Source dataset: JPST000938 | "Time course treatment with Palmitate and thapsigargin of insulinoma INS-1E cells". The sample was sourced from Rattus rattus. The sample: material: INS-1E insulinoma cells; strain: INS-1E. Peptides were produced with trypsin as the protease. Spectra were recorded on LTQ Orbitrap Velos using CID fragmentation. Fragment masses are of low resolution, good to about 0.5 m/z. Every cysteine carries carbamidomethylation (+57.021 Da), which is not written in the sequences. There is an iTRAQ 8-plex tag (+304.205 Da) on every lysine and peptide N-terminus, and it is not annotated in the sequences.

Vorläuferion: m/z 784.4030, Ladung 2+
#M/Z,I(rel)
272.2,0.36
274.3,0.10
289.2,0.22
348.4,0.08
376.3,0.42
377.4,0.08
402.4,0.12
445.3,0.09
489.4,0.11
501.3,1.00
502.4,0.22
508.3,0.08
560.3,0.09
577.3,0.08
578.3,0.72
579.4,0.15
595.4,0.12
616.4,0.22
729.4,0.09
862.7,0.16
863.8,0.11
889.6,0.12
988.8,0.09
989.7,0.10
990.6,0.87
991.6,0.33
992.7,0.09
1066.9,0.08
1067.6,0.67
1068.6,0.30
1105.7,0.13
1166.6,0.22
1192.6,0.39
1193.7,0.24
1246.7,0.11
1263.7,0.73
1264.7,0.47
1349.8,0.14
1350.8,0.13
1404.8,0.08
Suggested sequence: ASDTCLDVIGGR, high, 99%
PTMs: only the fixed ones
Molecular formula: C57[13C]7H110N19[15N]O23S
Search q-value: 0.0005
Observed mass: 1566.791 Da
Peaks accounted for:
* 272.2 = y3-NH3
* 289.2 = y3
* 348.4 = a1
* 376.3 = b1
* 377.4 = b1 M+1
* 402.4 = y4
* 445.3 = b2-H2O or y8++
* 501.3 = y5
* 502.4 = y5 M+1
* 560.3 = b3-H2O
* 578.3 = b3
* 579.4 = b3 M+1
* 616.4 = y6
* 729.4 = y7
* 889.6 = y8
* 990.6 = y9
* 991.6 = y9 M+1
* 1067.6 = b7
* 1068.6 = b7 M+1
* 1105.7 = y10
* 1166.6 = b8
* 1192.6 = y11
* 1193.7 = y11 M+1